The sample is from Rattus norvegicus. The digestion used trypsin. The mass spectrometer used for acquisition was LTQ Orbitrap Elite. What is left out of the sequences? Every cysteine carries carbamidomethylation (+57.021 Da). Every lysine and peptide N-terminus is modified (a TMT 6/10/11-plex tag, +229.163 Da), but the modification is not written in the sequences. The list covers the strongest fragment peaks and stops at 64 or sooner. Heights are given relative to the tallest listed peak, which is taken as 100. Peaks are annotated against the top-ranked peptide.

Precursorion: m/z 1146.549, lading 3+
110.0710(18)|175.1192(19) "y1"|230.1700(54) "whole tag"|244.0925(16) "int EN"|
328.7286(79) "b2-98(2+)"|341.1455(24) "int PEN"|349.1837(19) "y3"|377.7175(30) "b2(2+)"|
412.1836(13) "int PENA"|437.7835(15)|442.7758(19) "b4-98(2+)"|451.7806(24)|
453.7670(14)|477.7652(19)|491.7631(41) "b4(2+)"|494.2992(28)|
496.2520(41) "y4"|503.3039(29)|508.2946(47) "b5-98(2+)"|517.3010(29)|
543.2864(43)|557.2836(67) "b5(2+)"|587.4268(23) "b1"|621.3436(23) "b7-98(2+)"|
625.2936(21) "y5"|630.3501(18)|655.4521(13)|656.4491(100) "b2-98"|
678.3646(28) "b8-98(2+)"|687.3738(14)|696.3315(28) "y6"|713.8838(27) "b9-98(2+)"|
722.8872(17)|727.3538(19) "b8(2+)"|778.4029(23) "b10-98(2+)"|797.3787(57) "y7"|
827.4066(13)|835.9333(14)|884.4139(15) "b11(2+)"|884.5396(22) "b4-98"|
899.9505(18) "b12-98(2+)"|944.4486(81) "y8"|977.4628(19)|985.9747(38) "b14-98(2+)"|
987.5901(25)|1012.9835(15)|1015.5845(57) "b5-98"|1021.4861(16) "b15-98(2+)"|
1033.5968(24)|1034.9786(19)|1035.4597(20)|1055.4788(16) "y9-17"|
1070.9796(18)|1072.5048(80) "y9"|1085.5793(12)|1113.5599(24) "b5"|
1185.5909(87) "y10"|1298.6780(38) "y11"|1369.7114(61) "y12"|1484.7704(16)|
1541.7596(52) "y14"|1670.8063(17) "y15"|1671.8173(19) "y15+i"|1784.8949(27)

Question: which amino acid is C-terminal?
R, arginine.

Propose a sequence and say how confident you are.
KS[Phospho]PMMPENAENEGDALLQFTAEFSSR - 99%

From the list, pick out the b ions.
b1, b2, b4, b5, b8 and b11.

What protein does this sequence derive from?
FAS-associated factor 1 (Faf1, Q924K2), residues 318 to 343.

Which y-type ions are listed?
y1, y3, y4, y5, y6, y7, y8, y9, y10, y11, y12, y14 and y15.

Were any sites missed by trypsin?
1, on the C-terminal side of K1.